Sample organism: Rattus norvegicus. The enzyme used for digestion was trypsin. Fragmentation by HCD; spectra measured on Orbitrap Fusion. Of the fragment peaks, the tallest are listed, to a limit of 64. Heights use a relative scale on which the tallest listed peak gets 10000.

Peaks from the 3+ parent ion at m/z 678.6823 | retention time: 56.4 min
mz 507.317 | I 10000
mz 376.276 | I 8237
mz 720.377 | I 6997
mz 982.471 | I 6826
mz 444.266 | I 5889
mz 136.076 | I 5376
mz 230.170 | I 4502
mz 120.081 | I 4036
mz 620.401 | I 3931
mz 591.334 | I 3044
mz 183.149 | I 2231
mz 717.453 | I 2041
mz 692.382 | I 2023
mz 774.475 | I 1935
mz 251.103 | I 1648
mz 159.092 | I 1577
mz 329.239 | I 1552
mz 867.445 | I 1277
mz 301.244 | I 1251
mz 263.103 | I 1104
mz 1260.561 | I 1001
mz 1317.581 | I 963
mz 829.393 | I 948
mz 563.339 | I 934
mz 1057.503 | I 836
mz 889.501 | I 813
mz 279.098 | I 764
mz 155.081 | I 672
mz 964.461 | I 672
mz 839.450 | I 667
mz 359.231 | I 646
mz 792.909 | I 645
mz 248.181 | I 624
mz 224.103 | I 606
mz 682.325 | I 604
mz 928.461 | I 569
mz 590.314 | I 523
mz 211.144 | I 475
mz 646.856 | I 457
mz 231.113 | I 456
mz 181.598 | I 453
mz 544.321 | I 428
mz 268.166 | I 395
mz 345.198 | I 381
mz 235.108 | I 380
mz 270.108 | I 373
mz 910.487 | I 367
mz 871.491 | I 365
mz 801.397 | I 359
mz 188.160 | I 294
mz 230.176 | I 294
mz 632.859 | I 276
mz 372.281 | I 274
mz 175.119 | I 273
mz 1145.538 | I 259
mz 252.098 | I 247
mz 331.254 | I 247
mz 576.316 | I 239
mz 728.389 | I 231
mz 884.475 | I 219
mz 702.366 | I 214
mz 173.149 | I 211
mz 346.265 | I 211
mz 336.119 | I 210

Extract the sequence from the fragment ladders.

With m/z 678.6823 and charge 3+, the precursor has a neutral mass of 2033.025 Da.

Beginning at water plus a proton (19.018), read the y ions from the C-terminus:
y1 376.276: +357.258 = K(+229.16)
y2 507.317: +131.041 = M
y3 620.401: +113.084 = L/I
y4 717.453: +97.052 = P
y5 774.475: +57.022 = G
y6 889.501: +115.026 = D
From the final y ion to the full peptide (MH+): 1144.53 = a gap of unknown composition

b ladder, starting at 1.007 for a proton, read from the N-terminus:
b1 329.239: +328.232 = V with the terminal +229.16
b2 444.266: +115.027 = D
b3 591.334: +147.068 = F
b4 720.377: +129.043 = E
b5 867.445: +147.068 = F
b6 982.471: +115.026 = D
b7 1145.538: +163.067 = Y
b8 1260.561: +115.023 = D
b9 1317.581: +57.020 = G

(tmt)-VDFEFDYDGPLMK(tmt) matches; calculated mass 2033.022 Da. Note that the steps do not separate L from I.

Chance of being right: 0.99
Assignments: 376.28 (y1+), 507.32 (y2+), 620.40 (y3+), 717.45 (y4+), 359.23 (y4++), 774.48 (y5+), 889.50 (y6+), 329.24 (b1+), 444.27 (b2+), 591.33 (b3+), 720.38 (b4+), 867.45 (b5+), 982.47 (b6+), 1145.54 (b7+), 1260.56 (b8+), 1317.58 (b9+), 871.49 (y6-H2O+), 702.37 (b4-H2O+), 964.46 (b6-H2O+), 301.24 (a1+), 563.34 (a3+), 692.38 (a4+), 839.45 (a5+), 155.08 (internal GP), 183.15 (internal PL-CO), 211.14 (internal PL), 235.11 (internal DF-CO), 251.10 (internal DY-CO), 263.10 (internal DF), 268.17 (internal GPL), 270.11 (internal DGP), 279.10 (internal DY), 336.12 (internal YDG), 120.08 (Imm-F), 136.08 (Imm-Y), 230.17 (intact tag)